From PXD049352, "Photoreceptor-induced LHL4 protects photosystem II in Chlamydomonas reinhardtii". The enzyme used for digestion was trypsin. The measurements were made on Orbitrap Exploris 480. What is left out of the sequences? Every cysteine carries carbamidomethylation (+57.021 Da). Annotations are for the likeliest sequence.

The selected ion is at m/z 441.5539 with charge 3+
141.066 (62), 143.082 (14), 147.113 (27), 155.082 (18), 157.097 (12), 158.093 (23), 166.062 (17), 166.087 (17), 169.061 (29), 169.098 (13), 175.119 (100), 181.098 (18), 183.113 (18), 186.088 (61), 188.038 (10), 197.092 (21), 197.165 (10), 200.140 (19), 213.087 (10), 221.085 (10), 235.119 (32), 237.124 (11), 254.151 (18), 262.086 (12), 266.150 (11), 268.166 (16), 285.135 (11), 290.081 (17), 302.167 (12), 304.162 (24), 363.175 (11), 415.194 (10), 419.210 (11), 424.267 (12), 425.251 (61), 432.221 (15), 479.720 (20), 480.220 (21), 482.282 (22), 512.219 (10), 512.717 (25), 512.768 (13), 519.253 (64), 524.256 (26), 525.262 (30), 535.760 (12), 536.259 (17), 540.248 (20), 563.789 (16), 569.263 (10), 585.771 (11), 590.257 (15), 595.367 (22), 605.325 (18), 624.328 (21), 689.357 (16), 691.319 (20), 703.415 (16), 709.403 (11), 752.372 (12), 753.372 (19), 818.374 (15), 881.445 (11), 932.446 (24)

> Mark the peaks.
- 175.119: y1
- 304.162: y2
- 432.221: y3
- 519.253: y4
- 689.357: y6
- 932.446: y9
- 157.097: b2
- 254.151: b3
- 691.319: b8
- 158.093: y1-17
- 415.194: y3-17

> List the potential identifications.
GVPHGAN(+0.98)GLSQER (highly likely)

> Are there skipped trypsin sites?
None present.

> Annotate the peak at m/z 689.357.
Ion y6 is the peak at m/z 689.357: the last 6 residues (GLSQER), charge 1+.

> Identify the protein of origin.
Amine oxidase domain-containing protein (CHLRE_13g587500v5, A0A2K3D0T7), residues 527 to 539.

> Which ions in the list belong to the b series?
b2, b3 and b8.